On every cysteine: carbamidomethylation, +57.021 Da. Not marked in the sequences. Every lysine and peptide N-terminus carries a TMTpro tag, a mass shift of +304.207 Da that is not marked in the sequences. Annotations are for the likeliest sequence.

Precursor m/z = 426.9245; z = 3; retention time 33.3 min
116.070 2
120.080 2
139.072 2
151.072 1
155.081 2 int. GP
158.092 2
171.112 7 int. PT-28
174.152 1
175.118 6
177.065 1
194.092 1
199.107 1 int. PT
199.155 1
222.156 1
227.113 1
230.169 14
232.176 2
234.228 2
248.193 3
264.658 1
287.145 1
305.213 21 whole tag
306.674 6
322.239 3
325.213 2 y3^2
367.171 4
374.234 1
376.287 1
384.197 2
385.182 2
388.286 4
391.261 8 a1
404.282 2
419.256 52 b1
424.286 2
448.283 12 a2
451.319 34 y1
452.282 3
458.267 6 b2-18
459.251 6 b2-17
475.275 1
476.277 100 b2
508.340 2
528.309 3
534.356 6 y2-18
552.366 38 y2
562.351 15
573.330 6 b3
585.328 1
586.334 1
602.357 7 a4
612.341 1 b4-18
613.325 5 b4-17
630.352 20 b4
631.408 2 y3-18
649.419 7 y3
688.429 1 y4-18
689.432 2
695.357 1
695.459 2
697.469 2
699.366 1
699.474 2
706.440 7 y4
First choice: NGPGPTK
Confidence: 99%
Modified residues: only the fixed ones
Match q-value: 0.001

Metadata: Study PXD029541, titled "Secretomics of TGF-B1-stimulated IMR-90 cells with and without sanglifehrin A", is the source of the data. Species: Homo sapiens. Digestion of the proteins employed trypsin.